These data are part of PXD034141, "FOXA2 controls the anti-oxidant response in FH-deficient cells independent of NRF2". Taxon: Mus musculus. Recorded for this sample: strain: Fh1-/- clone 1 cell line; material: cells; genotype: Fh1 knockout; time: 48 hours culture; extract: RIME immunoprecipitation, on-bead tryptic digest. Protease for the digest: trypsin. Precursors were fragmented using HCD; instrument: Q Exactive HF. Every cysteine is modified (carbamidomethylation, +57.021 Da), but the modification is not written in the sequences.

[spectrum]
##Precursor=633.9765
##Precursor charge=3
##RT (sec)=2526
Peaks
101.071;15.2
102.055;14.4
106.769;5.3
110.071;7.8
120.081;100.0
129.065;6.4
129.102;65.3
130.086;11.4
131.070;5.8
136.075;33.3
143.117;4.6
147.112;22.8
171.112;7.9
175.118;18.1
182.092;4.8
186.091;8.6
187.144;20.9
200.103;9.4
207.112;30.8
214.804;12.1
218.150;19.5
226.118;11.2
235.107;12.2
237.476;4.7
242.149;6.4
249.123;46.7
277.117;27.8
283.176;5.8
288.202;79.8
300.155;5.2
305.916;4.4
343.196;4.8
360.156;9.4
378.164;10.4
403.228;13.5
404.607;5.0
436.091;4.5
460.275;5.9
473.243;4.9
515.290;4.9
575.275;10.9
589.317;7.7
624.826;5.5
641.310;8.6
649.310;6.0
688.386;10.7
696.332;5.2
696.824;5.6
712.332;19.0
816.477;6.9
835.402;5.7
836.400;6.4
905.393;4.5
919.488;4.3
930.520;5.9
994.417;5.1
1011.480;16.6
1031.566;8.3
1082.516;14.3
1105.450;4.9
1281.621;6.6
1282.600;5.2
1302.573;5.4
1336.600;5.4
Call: FETLQAQAGK(+114.03)HGDDLR
Estimated probability: 90%
PTMs: glutarylation on K10 | Elemental formula: C81H126N24O29 | Explained intensity: 53% | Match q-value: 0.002 | Species: Mus musculus | Observed mass: 1898.908 Da | Residues whose order the peaks leave open: F1-E2, L4-Q5, A6-Q7, G9-K10, G12-D13
Identified fragments:
- imm. Q, 101.07
- imm. E, 102.06
- imm. H, 110.07
- imm. F, 120.08
- internal AG, 129.07
- y_1, 175.12
- internal QA, 200.10
- internal LQ, 242.15
- a_2, 249.12
- b_2, 277.12
- y_2, 288.20
- internal GK(+114.03), 300.16
- internal TLQ, 343.20
- b_3-H2O, 360.16
- b_3, 378.16
- y_3, 403.23
- y_5, 575.28
- y_11^2, 641.31
- y_12-H2O^2, 696.33
- y_12-NH3^2, 696.82
- y_6, 712.33
- y_8, 1011.48
- y_9, 1082.52
- y_11, 1281.62